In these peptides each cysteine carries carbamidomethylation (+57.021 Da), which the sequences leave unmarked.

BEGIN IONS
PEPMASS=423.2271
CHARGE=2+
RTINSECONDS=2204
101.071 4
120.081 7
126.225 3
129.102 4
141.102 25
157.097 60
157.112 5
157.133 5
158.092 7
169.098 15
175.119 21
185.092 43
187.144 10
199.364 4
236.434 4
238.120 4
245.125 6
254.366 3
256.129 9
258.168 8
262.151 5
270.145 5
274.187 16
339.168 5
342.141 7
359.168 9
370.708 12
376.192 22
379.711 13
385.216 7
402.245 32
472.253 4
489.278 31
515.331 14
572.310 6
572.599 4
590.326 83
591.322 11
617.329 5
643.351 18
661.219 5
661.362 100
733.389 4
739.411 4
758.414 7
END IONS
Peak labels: 175.119: y1 +R | 262.151: y2 +S | 376.192: y3 +N | 489.278: y4 +L | 590.326: y5 +T | 661.362: y6 +A | 758.414: y7 +P | 379.711: y7^2 | 185.092: b2 +SP | 256.129: b3 +A | 158.092: y1-17 | 245.125: y2-17 | 359.168: y3-17 | 472.253: y4-17 | 572.310: y5-18 | 643.351: y6-18 | 370.708: y7-18^2 | 238.120: b3-18 | 339.168: b4-18 | 157.097: a2 | 141.102: internal PA-28 | 169.098: internal PA | 270.145: internal PAT
Sequences that fit:
1. SPATLNSR	near certain
Modifications: none
Formula: C34H60N12O13
Monoisotopic mass: 844.4403 Da
Error: -0.7 ppm
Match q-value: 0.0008
Protein match: Trypsin (P00761)
Species: Sus scrofa
Measured neutral mass: 844.440 Da
Specificity: one end was not made by the enzyme

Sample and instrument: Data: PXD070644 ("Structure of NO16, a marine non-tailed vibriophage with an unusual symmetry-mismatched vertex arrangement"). Species listed for the study: Vibrio anguillarum and Elsinorevirus NO16. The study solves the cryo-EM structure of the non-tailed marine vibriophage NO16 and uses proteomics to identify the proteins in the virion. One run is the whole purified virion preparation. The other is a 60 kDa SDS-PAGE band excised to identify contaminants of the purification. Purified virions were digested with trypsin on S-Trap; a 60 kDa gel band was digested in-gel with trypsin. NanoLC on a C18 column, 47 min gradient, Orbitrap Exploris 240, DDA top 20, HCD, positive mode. Conditions of this sample: strain: NO16; material: purified virions; extract: S-Trap trypsin digestion; genome: MH730557. Digested with trypsin. Instrument and fragmentation method: Orbitrap Exploris 240, HCD.